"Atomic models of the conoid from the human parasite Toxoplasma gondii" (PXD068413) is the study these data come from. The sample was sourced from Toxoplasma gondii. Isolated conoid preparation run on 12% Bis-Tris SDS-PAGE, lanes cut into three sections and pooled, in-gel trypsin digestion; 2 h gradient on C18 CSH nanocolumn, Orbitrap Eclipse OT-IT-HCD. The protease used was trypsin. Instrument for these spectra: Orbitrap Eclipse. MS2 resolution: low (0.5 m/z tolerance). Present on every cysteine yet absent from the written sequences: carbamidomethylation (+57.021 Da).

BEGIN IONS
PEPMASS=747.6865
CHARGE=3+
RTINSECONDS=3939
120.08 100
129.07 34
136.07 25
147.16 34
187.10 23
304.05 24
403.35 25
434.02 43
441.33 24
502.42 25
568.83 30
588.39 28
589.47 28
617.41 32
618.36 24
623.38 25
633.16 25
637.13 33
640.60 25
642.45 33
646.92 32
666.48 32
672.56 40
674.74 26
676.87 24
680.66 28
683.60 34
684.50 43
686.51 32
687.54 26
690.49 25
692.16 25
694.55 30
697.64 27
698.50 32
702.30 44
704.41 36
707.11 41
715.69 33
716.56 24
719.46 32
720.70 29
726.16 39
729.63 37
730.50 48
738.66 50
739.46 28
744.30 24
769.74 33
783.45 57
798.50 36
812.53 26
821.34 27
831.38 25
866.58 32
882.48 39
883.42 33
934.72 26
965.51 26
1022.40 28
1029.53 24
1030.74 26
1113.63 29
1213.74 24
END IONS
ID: KIVVDENIDDAFVCEM[Oxidation]AEK 90%
Modified residues: oxidation on M16; Formula: C95H153N23O35S2; Monoisotopic mass: 2240.0341 Da; Bond coverage: 7 of 18; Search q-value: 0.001
Explained peaks: 147.16 (y1+); 623.38 (y5+); 783.45 (y6+); 882.48 (y7+); 1029.53 (y8+); 684.50 (b6+); 798.50 (b7+); 680.66 (b12++); 120.08 (imm F)